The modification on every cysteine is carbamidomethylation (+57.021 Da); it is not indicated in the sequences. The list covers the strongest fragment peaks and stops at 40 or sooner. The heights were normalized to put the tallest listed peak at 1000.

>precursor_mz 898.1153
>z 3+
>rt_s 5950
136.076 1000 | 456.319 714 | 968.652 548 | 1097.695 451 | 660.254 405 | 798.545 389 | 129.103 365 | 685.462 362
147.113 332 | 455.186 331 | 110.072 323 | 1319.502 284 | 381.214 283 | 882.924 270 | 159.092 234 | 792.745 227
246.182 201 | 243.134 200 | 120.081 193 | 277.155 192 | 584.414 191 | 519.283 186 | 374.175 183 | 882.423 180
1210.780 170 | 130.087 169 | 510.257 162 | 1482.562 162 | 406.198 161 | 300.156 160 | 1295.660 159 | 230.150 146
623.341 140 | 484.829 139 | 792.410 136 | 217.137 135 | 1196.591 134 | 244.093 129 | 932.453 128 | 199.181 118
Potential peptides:
* WMHFTEEDQDYLEGLLTKPIVK	99%
Modifications: none
Monoisotopic mass: 2691.3254 Da
Error: -0.5 ppm
Explained intensity: 80%
Bond coverage: 12 of 21
Order not shown by the fragments: W1-M2, F4-D10, G14-L15, P19-I20
Peak assignments:
147.113 → y1
246.182 → y2
456.319 → y4
584.414 → y5
685.462 → y6
798.545 → y7
968.652 → y9
484.829 → y9(2+)
1097.695 → y10
1210.780 → y11
792.410 → y20(3+)
455.186 → b3
1319.502 → b10
660.254 → b10(2+)
1482.562 → b11
129.103 → y1-H2O
130.087 → y1-NH3
230.150 → int TK
243.134 → int LE
244.093 → int DQ
277.155 → int YL
300.156 → int LEG
406.198 → int YLE
110.072 → imm(H)
120.081 → imm(F)
136.076 → imm(Y)
159.092 → imm(W)
792.745 → y20(3+) M+1

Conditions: Taxonomy: Homo sapiens. The sample: material: bladder tissue; method: LC-MS/MS, Q Exactive HF. Proteolysis was carried out with trypsin. These are HCD spectra.